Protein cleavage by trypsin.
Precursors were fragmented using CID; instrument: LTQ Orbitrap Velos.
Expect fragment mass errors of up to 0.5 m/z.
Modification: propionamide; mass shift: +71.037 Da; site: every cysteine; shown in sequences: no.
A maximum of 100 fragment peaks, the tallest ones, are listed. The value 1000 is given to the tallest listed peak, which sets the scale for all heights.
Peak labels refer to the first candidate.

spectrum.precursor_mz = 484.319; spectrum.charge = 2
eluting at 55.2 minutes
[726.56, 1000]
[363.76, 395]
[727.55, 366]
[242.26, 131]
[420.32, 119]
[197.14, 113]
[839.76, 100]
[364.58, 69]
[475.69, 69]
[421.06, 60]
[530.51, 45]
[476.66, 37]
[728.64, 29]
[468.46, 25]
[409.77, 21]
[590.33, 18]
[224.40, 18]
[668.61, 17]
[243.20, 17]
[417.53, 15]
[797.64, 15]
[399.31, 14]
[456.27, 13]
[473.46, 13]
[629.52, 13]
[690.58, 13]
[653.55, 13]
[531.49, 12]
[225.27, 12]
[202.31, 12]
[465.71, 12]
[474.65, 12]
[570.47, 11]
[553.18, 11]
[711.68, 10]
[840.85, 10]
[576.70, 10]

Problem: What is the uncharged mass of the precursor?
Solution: 966.623 Da; that is (m/z − 1.00728) times 2.

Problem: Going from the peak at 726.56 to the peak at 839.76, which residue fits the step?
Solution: The gap is 113.20, which matches leucine or isoleucine (L/I), residue mass 113.08.

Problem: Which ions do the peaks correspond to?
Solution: y4 = 530.51 | y6 = 726.56 | y6^2 = 363.76 | y7 = 839.76 | b2 = 242.26 | b4-H2O or y7^2 = 420.32 | p-H2O^2 = 475.69 | y4+i = 531.49 | y6+i = 727.55 | y7+i = 840.85

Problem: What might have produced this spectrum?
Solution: KIPVIIER - almost certain, 99%

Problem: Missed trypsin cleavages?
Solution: The chain stayed uncut after K1, which makes 1.